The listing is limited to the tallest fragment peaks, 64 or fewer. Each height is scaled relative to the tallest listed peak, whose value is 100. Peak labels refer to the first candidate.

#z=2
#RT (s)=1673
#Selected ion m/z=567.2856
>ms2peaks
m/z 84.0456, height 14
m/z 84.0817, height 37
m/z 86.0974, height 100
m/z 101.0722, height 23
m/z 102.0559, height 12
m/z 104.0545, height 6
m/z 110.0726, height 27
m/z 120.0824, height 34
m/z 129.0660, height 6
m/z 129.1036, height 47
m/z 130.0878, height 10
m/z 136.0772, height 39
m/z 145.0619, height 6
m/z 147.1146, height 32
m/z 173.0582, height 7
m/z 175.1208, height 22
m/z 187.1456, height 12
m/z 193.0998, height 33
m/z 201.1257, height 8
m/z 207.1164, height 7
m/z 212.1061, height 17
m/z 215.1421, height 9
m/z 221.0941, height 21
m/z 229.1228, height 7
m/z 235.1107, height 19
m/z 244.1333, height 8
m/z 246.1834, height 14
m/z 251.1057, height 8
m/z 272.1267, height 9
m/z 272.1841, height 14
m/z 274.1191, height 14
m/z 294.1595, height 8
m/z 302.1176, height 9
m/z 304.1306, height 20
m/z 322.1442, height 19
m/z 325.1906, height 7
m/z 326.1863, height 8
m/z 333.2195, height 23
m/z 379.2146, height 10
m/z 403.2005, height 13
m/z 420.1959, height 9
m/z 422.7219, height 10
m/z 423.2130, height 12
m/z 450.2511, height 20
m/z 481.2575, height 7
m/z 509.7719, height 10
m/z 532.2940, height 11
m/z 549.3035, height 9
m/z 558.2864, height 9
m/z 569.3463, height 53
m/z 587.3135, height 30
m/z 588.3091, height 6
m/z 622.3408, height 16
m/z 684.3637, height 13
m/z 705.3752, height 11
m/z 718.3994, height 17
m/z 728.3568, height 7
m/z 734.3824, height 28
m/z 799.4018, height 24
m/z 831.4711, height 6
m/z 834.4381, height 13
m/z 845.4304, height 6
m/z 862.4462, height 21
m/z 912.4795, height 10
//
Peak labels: {"y1 +R": 175.1208, "y3 +FG": 379.2146, "y4 +A": 450.2511, "y5 +H": 587.3135, "y5 2+": 294.1595, "y6 +F": 734.3824, "y7 +Q": 862.4462, "y8 2+ +V": 481.2575, "y9 2+ +G": 509.7719, "b2 +DG": 173.0582, "b3 +V": 272.1267, "y7-NH3 2+": 423.2130, "a2": 145.0619, "a3": 244.1333, "parent-H2O 2+": 558.2864, "immonium Q-NH3": 84.0456, "immonium Q": 101.0722, "immonium H": 110.0726, "immonium F": 120.0824}
Shortlist: {"DGVQFHAFGR": "99%"}
Mods: none; Calculated mass: 1132.5414 Da; Mass error: +13.4 ppm; Intensity explained: 28%; Backbone bonds with an ion: 8 of 9; Protein: 116 kDa U5 small nuclear ribonucleoprotein component (EFTUD2, Q15029); Residues: 486-495; Taxon: Homo sapiens; Termini: one end was not made by the enzyme; Order not fixed by the main ion series: F8-G9

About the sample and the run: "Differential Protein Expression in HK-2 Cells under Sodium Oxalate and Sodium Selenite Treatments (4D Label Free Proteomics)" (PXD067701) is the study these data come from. organism=Homo sapiens. Sample details: strain: HK-2; material: cells; treatment: sodium oxalate. Digestion was done with trypsin. Recorded with HCD fragmentation (instrument: Q Exactive).